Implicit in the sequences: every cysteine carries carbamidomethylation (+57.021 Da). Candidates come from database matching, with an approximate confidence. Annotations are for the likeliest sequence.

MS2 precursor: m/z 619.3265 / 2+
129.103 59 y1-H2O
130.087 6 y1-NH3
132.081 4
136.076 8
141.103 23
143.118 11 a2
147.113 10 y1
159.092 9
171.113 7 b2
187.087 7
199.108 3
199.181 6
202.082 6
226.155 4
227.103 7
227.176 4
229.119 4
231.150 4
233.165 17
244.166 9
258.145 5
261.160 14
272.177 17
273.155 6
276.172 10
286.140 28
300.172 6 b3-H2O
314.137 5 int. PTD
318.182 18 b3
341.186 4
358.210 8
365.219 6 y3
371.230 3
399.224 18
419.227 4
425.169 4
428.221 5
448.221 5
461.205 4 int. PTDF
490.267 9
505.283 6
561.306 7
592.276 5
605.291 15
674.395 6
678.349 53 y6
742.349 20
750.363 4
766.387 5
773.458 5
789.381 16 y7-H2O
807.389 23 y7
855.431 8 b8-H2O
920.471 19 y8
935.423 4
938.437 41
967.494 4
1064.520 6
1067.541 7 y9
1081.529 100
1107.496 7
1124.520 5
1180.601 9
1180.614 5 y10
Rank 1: GLFLEPTDFAK
Est. probability: 0.99
Lower-ranked matches: none close
Modifications: none | Formula: C59H88N12O17 | Bond coverage: 7 of 10 | Source protein: Pyruvate carboxylase (SMACR_05967, A0A8S8ZUM7) | Protein's organism: Sordaria macrospora | Cleavage: one end was not made by the enzyme | Residues whose order the peaks leave open: P6-D8, F9-A10

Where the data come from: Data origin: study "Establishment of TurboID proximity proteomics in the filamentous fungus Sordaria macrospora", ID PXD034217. Biological source: Sordaria macrospora. Sample conditions: material: mycelium; medium: Sordaria Westergaard's medium with 50 nM biotin and 40 mg/L arginine; time: 4 days growth; treatment: biotin boost 10 µM, 30 min; extract: biotin affinity purification (Strep-Tactin). The peptides come from proteins digested with trypsin. Acquired on Q Exactive HF. Where isotope peaks gave a fragment's charge, it was converted to its singly charged m/z.